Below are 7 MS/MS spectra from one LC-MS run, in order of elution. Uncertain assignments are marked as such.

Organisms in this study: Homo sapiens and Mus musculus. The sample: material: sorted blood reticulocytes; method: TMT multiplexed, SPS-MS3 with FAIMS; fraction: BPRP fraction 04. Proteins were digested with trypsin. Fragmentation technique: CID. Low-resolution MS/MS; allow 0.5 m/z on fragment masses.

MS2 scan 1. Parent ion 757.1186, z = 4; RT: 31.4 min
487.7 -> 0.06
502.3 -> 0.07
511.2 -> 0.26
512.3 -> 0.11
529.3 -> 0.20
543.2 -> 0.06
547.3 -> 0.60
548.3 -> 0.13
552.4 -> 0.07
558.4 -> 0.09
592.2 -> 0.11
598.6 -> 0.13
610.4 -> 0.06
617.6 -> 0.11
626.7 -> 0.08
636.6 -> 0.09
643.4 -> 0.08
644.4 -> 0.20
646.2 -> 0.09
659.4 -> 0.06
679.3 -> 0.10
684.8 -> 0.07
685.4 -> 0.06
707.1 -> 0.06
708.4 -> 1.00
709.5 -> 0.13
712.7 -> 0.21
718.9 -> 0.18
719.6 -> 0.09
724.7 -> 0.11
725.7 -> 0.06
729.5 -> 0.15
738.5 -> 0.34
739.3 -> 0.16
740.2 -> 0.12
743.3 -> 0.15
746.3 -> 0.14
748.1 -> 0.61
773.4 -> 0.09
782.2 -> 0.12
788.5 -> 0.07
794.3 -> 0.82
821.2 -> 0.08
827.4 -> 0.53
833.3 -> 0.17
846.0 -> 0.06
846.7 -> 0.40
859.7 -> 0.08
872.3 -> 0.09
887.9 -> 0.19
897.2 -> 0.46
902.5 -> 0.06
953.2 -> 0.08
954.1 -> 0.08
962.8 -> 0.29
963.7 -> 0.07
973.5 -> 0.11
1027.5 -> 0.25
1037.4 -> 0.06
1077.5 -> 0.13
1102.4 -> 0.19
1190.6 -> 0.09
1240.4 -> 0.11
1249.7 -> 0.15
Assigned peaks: y5 at 547.3, b12^2+ at 897.2, b11^2+ at 846.7, b9^2+ at 738.5, b13^2+ at 962.8, b14^2+ at 1027.5, y5-H2O at 529.3, b4 at 644.4, y10 at 1102.4, y7 at 743.3, y5 M+1 at 548.3, b15^2+ at 1077.5, b10^2+ at 782.2, y11^2+ at 617.6, y9 at 973.5, b18^2+ at 1240.4, y8 at 872.3, b17^2+ at 1190.6, b5 at 773.4, y6 at 646.2, b6 at 902.5, b3 at 543.2
Likeliest peptide: (tmt)-LAETEETDK(tmt)SETMETED(-h2o)VPTSSR
Confidence: weak, 50%
Runners-up: (tmt)-LAETEETDK(tmt)SETMETEDVPT(-h2o)SSR, very weak, 10%; (tmt)-LAETEETDK(tmt)SETMETEDVPTS(-h2o)SR, very weak, 10%; (tmt)-LAETEETDK(tmt)SETMETEDVPTSS(-h2o)R, very weak, 10%

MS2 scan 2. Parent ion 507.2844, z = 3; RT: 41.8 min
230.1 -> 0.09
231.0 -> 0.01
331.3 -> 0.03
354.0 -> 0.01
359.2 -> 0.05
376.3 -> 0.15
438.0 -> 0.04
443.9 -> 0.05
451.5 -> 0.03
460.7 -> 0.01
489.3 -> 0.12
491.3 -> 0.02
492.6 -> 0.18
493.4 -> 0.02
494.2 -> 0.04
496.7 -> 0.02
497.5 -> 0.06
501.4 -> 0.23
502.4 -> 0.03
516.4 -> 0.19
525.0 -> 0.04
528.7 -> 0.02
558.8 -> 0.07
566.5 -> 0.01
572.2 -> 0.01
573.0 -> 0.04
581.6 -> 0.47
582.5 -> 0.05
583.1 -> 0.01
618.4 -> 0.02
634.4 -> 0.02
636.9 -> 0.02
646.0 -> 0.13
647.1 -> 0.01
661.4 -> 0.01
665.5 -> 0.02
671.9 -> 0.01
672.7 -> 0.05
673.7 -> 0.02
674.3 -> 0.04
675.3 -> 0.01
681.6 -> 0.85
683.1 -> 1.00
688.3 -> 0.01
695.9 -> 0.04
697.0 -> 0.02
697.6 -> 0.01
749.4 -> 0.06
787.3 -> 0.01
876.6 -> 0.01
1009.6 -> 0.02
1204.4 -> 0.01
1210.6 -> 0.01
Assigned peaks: y8^2+ at 581.6, parent-H2O^3+ at 501.4, b7^2+ at 516.4, y1 at 376.3, y2 at 489.3, y5^2+ at 443.9, y6^2+ at 494.2, a1 at 331.3, b4 at 634.4
Likeliest peptide: (tmt)-ESSTVFELK(tmt), carrying a sodium ion in place of a proton (+21.982 Da) at an undetermined site
Confidence: strong, 90%
Runners-up: none

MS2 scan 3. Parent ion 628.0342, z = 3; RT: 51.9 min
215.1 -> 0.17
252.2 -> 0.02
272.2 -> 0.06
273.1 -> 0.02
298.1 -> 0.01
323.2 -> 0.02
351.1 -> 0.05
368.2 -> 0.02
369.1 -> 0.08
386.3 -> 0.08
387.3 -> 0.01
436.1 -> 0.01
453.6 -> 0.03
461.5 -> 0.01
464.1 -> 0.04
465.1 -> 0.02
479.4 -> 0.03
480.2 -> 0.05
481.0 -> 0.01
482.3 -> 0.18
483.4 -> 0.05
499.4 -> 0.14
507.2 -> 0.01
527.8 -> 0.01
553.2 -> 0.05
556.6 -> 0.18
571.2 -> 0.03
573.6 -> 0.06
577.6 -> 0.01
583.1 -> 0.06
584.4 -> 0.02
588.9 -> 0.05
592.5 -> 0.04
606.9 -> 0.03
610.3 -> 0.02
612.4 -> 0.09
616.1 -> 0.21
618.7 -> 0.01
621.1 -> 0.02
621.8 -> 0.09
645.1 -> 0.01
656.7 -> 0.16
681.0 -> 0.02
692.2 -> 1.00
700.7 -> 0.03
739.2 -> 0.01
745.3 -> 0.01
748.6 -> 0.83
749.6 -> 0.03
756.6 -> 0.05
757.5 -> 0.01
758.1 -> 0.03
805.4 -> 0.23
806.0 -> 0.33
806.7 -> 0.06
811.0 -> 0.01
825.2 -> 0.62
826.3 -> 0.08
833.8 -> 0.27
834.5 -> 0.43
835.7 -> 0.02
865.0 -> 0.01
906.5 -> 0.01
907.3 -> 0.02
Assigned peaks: b10^2+ at 692.2, b11^2+ at 748.6, b13-H2O^2+ at 825.2, b13^2+ at 833.8, b12^2+ at 805.4, y5-NH3 at 482.3, y2 at 215.1, b9^2+ at 656.7, y5 at 499.4, parent-H2O^3+ at 621.8, y4 at 386.3, y3 at 272.2, y5-NH3 M+1 at 483.4, b7^2+ at 592.5, b5^2+ at 479.4, b8^2+ at 621.1, y4-H2O at 368.2, y4 M+1 at 387.3
Likeliest peptide: (tmt)-K(tmt)ADALPEGAALNGPV selected as M+1
Confidence: very strong, 99%
Runners-up: none
PTMs: a TMT 6/10/11-plex tag on the N-terminus and a TMT 6/10/11-plex tag on K1; Molecular formula: C78[13C]8H143N19[15N]2O25; Order taken from the database: K1-L5, P6-E7, P14-V15

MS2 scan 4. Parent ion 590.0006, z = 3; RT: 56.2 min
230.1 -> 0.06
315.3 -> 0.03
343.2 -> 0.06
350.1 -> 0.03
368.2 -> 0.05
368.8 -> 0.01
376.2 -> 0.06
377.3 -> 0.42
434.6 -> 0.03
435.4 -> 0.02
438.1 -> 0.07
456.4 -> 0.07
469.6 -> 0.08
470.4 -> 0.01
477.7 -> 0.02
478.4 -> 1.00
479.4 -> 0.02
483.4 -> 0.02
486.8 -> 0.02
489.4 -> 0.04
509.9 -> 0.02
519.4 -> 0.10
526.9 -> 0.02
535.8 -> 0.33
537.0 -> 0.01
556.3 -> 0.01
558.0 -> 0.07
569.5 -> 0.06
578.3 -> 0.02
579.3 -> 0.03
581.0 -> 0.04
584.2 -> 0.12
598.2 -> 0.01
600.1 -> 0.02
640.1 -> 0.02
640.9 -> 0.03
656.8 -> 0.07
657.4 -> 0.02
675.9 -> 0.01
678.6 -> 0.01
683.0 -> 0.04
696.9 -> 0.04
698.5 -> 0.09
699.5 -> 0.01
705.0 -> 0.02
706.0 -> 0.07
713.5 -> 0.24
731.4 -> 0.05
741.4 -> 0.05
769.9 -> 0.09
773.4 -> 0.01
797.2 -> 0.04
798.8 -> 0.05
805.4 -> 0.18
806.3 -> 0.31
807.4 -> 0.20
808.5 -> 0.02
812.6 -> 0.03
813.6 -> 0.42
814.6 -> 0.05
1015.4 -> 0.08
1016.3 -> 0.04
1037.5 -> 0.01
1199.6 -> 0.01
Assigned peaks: y6^2+ at 478.4, b5 at 813.6, y7^2+ at 535.8, y10^2+ or y4-H2O at 713.5, parent-H2O^3+ at 584.2, b7^2+ at 519.4, b4 at 698.5, b2 at 456.4, y9^2+ at 656.8, y1 at 376.2, b1 at 343.2, b3 at 569.5, y4 at 731.4, b5 M+1 at 814.6, y2 at 489.4, b10^2+ at 696.9, a1 at 315.3, y8 at 1199.6, b4 M+1 at 699.5, b7 at 1037.5
Likeliest peptide: (tmt)-ILIEDSDQNLK(tmt) plus a sodium ion in place of a proton (+21.982 Da), site not determined
Confidence: strong, 90%
Runners-up: none

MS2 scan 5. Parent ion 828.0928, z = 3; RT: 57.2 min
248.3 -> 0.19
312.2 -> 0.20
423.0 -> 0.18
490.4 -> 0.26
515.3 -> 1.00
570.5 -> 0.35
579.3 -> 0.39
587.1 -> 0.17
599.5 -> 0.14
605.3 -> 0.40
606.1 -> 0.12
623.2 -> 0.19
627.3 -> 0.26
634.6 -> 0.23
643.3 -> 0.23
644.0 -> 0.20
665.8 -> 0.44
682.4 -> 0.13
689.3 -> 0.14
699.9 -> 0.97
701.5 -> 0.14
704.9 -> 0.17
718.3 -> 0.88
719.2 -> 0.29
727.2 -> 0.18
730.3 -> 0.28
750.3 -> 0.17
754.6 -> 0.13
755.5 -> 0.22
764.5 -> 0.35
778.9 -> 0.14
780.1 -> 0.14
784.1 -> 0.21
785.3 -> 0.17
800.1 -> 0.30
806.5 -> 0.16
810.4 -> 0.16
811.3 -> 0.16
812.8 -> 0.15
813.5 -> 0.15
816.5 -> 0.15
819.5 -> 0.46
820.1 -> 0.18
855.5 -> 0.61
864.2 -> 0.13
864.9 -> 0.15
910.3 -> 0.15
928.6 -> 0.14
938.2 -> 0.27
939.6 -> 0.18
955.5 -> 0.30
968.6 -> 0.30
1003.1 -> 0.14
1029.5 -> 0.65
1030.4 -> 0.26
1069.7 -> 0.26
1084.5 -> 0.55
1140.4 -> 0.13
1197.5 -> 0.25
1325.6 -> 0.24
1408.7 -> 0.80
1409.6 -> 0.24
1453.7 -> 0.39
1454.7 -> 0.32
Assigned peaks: y7^2+ at 515.3, y10^2+ at 699.9, y4 at 718.3, y7 at 1029.5, b10 at 1084.5, y3 at 605.3, y8^2+ at 579.3, b13 at 1453.7, y11^2+ at 764.5, b13 M+1 at 1454.7, b9 at 955.5, y12^2+ at 800.1, y4 M+1 at 719.2, y2 at 490.4, y7 M+1 at 1030.4, b6 at 627.3, b11 at 1197.5, b12 at 1325.6, b7 or y11-H2O^2+ at 755.5, b17^2+ at 939.6, b13^2+ or a7 at 727.2, y13^2+ at 864.9, y14^2+ at 928.6, y4-NH3 at 701.5, b11^2+ at 599.5, y3 M+1 at 606.1
Likeliest peptide: NGDINLQEAEIQQPDVLDNK(tmt)
Confidence: very strong, 99%
Runners-up: none
PTMs: a TMT 6/10/11-plex tag on K20; Molecular formula: C102[13C]4H173N28[15N]O39; Order taken from the database: N1-L6, P14-V16, N19-K20

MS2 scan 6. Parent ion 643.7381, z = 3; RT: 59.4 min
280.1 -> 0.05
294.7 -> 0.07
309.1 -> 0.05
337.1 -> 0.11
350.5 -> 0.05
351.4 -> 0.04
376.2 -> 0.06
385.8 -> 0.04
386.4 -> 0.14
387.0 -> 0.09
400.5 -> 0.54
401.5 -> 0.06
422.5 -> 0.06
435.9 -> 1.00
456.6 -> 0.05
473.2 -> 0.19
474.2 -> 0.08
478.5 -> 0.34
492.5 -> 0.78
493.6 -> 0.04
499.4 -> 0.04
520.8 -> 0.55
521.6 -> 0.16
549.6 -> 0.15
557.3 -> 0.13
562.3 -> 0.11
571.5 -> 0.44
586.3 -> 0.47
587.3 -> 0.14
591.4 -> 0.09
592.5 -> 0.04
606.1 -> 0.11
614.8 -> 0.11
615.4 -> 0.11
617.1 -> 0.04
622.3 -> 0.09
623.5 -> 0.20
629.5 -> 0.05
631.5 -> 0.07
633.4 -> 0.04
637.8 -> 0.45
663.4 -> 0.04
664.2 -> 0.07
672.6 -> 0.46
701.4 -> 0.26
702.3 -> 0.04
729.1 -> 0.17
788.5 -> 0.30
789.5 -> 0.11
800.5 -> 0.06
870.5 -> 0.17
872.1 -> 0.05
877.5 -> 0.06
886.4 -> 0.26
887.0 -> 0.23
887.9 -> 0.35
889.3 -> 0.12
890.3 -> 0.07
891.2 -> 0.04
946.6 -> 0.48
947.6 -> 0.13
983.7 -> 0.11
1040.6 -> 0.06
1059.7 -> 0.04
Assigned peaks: b4^2+ at 435.9, b5^2+ at 492.5, b6^2+ at 520.8, b3^2+ at 400.5, y7 at 946.6, y3 at 586.3, b9^2+ or a2 at 672.6, parent-H2O^3+ at 637.8, b7^2+ at 571.5, y5 at 788.5, y4 at 701.4, y2 at 473.2, b10^2+ at 729.1, b4 at 870.5, y7 M+1 at 947.6, y6 at 889.3, b8^2+ at 614.8, y5 M+1 at 789.5, b5 at 983.7, b7-H2O^2+ at 562.3, y2 M+1 at 474.2, y6 M+1 at 890.3, y1 at 376.2, b6 at 1040.6, y8 at 1059.7, y4 M+1 at 702.3
Likeliest peptide: (tmt)-K(tmt)IVAIGTSDLD(-h2o)K(tmt)
Confidence: strong, 90%
Runners-up: none
PTMs: a TMT 6/10/11-plex tag on the N-terminus, a TMT 6/10/11-plex tag on K1, dehydration on D11 and a TMT 6/10/11-plex tag on K12; Molecular formula: C79[13C]12H156N17[15N]3O24; Order taken from the database: K1-V3

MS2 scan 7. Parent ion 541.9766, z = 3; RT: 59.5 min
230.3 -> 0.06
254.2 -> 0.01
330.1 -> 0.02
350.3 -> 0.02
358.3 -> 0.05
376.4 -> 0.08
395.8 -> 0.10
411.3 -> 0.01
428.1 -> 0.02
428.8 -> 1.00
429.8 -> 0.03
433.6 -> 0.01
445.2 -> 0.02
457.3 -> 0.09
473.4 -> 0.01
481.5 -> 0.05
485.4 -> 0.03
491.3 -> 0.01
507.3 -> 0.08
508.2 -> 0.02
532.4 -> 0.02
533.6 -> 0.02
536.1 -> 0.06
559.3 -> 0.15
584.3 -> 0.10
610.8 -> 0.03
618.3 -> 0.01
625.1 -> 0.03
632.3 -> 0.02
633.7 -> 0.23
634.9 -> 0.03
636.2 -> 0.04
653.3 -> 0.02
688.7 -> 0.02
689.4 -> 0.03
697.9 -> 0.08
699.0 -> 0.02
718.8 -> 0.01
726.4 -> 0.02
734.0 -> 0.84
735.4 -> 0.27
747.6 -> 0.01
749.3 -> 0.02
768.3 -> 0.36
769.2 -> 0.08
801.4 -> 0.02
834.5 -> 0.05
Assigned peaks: y4 at 735.4, y9^2+ at 633.7, b8^2+ at 559.3, b5^2+ at 395.8, y8^2+ at 584.3, b2 at 457.3, y2 at 507.3, y1 at 376.4, y5 at 834.5, b4 at 653.3, b6^2+ at 445.2, y2 M+1 at 508.2
Likeliest peptide: (tmt)-QVPVDVVEMK(tmt) with a sodium ion in place of a proton (+21.982 Da) (unlocalised)
Confidence: strong, 90%
Runners-up: none